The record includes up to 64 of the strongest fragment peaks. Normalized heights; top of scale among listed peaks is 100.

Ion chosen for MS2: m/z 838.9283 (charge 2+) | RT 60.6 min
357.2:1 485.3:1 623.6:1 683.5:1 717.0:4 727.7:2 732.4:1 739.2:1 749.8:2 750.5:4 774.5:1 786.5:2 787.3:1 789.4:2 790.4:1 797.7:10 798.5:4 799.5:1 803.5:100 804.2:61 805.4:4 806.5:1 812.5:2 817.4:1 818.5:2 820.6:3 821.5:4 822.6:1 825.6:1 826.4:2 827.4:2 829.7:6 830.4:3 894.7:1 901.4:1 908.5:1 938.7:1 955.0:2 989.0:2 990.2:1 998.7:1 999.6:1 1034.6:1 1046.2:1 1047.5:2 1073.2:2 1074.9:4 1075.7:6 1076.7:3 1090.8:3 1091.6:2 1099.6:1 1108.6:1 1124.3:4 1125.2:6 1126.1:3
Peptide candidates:
  EDADFTWEVVKPLK: highly likely
Calculated monoisotopic mass: 1675.8457 Da
Precursor mass error: -2.2 ppm
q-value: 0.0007
Residues the ladder does not order: E1-D2, A3-K14
Interpreted peaks: 717.0 [y12++]

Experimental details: Protease for the digest: trypsin. The technique used to fragment the peptides was CID. The fragment scans are low resolution (about ±0.5 m/z).